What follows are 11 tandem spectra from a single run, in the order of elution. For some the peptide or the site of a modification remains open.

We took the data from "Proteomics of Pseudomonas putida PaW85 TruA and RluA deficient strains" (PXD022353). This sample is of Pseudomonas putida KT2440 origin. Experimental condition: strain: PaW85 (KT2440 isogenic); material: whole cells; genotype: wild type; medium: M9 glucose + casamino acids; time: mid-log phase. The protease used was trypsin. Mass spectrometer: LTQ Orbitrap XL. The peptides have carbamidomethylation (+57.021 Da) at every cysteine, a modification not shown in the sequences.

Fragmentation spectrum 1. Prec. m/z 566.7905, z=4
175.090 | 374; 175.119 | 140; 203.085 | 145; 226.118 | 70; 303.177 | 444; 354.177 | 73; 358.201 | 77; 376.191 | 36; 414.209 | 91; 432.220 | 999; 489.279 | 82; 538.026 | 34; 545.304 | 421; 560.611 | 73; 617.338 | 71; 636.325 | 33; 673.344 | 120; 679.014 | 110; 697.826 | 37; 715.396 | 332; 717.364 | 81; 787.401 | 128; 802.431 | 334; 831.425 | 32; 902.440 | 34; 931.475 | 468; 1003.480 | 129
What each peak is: 175.119: y1, 303.177: y2, 432.220: y3, 545.304: y4, 787.401: y6, 902.440: y7, 1003.480: y8, 414.209: y3-H2O, 226.118: PQ internal, 354.177: PQQ internal
Best candidate: NPQQVKVESLHTDNQIEQR via the M+1 peak
Reliability: probable, 85%
Lower-ranked matches: N(deam)PQQVKVESLHTDNQIEQR - outside chance, 5%
Protein: ATP-dependent RNA helicase, specific for 23S rRNA (dbpA, Q88D75)

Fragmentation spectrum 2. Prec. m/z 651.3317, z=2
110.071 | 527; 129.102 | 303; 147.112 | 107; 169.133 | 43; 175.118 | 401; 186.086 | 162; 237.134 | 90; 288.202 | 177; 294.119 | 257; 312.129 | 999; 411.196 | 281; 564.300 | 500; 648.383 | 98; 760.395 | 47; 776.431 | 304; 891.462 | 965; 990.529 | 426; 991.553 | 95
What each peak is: 175.118: y1, 288.202: y2, 648.383: y6, 776.431: y7, 891.462: y8, 990.529: y9, 564.300: y10^2, 312.129: b3, 411.196: b4, 294.119: b3-H2O, 186.086: QG internal, 237.134: HV internal, 110.071: immonium H
Best candidate: SSHVN(deam)QGGFVLR
Reliability: probable, 95%
Protein: Glutaminase-asparaginase (ansB, Q88K39)

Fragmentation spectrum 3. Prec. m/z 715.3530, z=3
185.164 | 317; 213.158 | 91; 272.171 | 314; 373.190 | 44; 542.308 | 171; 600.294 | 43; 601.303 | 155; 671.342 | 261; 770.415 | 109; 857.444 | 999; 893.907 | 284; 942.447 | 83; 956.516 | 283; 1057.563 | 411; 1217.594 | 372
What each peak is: 601.303: y11^2, 942.447: b8, 600.294: b11^2, 893.907: b16^2
Best candidate: EEIRAVEDGSLDKDDNPLK via the M+1 peak
Reliability: uncertain, 60%
Lower-ranked matches: something else - uncertain, 40%

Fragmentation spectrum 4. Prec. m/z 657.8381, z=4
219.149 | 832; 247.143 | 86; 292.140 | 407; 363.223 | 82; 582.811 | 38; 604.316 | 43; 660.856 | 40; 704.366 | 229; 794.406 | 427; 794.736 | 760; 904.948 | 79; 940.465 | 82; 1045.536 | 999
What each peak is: 582.811: y10^2, 660.856: y12^2, 704.366: y13^2, 904.948: y17^2, 940.465: y18^2, 1045.536: y20^2, 794.406: y23^3, 247.143: b2, 219.149: a2, 292.140: PGH internal, 794.736: y23^3+i
Best candidate: FVPGHPIAGSEQSGVEASNATLFRR via the M+1 peak
Reliability: favoured, 75%
Lower-ranked matches: FVPGHPIAGSEQSGVEASNTALFRR via the M+1 peak - outside chance, 10%

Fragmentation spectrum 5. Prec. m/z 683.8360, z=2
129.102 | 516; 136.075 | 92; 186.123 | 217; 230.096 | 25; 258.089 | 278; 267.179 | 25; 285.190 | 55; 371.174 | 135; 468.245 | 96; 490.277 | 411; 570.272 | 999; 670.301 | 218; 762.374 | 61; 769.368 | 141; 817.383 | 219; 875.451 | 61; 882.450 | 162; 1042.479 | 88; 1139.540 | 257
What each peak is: 468.245: y4, 670.301: y6, 769.368: y7, 882.450: y8, 1042.479: y9, 1139.540: y10, 570.272: y10^2, 129.102: y1-H2O, 230.096: PC-CO internal, 258.089: PC internal, 371.174: PCL internal
Best candidate: AGVPCLVSN(deam)SFSK
Reliability: secure, 98%
Protein: Aminotransferase (amaC, Q88GX7)

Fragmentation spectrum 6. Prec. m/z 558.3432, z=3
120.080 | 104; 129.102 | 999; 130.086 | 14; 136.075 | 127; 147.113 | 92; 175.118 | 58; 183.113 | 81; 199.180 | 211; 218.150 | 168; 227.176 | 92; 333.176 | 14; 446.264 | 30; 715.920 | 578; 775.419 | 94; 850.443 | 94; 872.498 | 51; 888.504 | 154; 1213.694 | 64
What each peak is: 147.113: y1, 218.150: y2, 333.176: y3, 446.264: y4, 715.920: y13^2, 129.102: y1-H2O, 130.086: y1-NH3, 120.080: immonium F
Best candidate: IKPLRGTSLFILDAK via the M+1 peak
Reliability: probable, 90%
Protein: Flagellar motor switch protein FliM (fliM, Q88EU5)

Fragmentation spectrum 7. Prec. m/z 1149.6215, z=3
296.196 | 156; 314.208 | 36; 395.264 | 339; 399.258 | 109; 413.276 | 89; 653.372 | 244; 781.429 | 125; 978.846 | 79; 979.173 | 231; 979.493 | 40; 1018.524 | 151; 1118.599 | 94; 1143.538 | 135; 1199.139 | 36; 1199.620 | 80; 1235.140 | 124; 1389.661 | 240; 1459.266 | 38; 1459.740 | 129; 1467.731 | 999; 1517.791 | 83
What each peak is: 653.372: y6, 781.429: y7, 1118.599: y10, 1199.620: y21^2, 1235.140: y22^2, 1517.791: y27^2, 314.208: b3, 413.276: b4, 1459.266: y26-H2O^2, 1459.740: y26-NH3^2, 296.196: b3-H2O, 395.264: b4-H2O, 399.258: LSVV internal
Best candidate: LLSVVPLQQAYVVGN(deam)FQETQLTHVQPGQPVR
Reliability: outside chance, 20%
Lower-ranked matches: LLSVVPLQQAYVVGNFQETQLTHVQPGQPVR via the M+1 peak - outside chance, 15%; LLSVVPLQQ(deam)AYVVGNFQETQLTHVQPGQPVR - outside chance, 5%; LLSVVPLQ(deam)QAYVVGNFQETQLTHVQPGQPVR - outside chance, 5%; something else - uncertain, 55%

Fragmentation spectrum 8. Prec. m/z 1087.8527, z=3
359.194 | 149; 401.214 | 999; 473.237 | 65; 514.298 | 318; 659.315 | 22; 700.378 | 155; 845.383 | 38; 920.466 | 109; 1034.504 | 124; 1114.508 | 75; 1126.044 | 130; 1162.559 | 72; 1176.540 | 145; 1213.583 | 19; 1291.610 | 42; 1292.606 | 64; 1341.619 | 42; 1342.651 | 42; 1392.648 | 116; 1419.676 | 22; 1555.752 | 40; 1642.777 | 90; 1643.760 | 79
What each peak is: 401.214: y3, 514.298: y4, 700.378: y5, 920.466: y7, 1034.504: y8, 1162.559: y9, 1291.610: y10, 1392.648: y11, 1642.777: y13, 1114.508: b10, 1213.583: b11, 1341.619: b12, 1292.606: y10+i
Best candidate: LASLDQDGWQVQYLSYTEQNGYWLPER via the M+2 peak
Reliability: probable, 90%
Protein: Outer-membrane lipoprotein LolB (lolB, Q88PX4)

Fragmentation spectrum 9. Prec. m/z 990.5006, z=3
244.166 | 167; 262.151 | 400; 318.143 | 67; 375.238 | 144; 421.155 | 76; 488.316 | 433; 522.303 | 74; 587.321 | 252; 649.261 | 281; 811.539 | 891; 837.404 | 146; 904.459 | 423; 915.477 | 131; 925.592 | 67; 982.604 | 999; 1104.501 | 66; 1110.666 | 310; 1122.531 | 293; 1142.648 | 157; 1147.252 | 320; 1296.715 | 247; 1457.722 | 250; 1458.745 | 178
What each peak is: 262.151: y2, 375.238: y3, 488.316: y4, 811.539: y7, 925.592: y8, 982.604: y9, 1110.666: y10, 1296.715: y12, 915.477: y16^2, 649.261: b6, 318.143: PGY internal, 421.155: PYC internal, 587.321: PFGSVV internal
Best candidate: SM(ox)PGYPFGSVVPYCLDAQGNPLILISR via the M+2 peak
Reliability: probable, 90%
Protein: Heme iron utilization protein (PP_1358, Q88N58)

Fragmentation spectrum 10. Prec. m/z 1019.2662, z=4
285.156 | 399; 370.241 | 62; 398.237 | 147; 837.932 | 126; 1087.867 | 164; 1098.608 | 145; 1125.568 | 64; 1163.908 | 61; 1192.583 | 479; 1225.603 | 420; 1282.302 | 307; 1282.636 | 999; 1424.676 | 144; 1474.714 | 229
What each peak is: 837.932: y14^2, 1424.676: y24^2, 1192.583: y31^3, 1225.603: y32^3, 1282.302: y34^3, 285.156: b3, 398.237: b4, 370.241: a4, 1282.636: y34^3+i
Best candidate: VQGLVSDLAELVDLEEEKVESDERYAPEQGSLQQIR via the M+2 peak
Reliability: uncertain, 60%
Lower-ranked matches: something else - uncertain, 40%

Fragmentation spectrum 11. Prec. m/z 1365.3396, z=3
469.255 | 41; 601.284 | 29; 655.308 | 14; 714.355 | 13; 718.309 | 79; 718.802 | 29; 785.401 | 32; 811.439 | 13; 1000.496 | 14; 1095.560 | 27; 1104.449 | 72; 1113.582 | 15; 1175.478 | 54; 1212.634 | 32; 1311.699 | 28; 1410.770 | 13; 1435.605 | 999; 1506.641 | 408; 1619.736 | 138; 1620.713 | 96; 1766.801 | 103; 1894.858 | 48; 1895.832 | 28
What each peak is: 469.255: y3, 655.308: y5, 1104.449: y9, 1175.478: y10, 1435.605: y12, 718.309: y12^2, 1506.641: y13, 1619.736: y14, 1766.801: y15, 1894.858: y16, 601.284: b6, 714.355: b7, 785.401: b8, 1000.496: b10, 1113.582: b11, 1212.634: b12, 1311.699: b13, 1410.770: b14, 1095.560: b11-H2O
Best candidate: LEETGALANTIVVVASASESAALQFLAPYAGCTMGEFFR via the M+2 peak
Reliability: probable, 85%
Lower-ranked matches: something else - outside chance, 15%
Protein: ATP synthase subunit alpha (atpA, Q88BX2)